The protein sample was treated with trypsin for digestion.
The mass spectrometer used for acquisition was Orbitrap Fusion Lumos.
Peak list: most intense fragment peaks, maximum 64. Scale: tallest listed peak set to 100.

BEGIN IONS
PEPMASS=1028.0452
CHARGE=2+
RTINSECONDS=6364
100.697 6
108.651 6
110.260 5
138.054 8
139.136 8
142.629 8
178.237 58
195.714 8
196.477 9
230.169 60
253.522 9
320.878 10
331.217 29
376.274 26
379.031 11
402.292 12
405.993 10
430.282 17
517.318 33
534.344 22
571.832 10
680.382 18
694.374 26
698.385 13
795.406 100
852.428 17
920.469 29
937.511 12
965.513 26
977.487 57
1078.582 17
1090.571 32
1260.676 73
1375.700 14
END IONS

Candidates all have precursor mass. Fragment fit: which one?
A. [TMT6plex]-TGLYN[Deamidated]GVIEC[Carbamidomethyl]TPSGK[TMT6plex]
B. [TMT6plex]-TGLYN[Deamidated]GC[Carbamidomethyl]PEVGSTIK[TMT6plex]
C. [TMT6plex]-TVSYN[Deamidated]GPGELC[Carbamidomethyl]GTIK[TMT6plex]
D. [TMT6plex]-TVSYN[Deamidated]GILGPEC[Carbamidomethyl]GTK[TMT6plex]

The answer is [TMT6plex]-TVSYN[Deamidated]GILGPEC[Carbamidomethyl]GTK[TMT6plex], option D.

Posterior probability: 99%
Interpreted peaks:
mz,ion
230.169,tag ion
331.217,b1
376.274,y1
402.292,a2
430.282,b2
517.318,b3
534.344,y3
680.382,b4
694.374,y4
795.406,b5
852.428,b6
920.469,y6
937.511,a7
965.513,b7
977.487,y7
1090.571,y8
1260.676,y10
1375.700,y11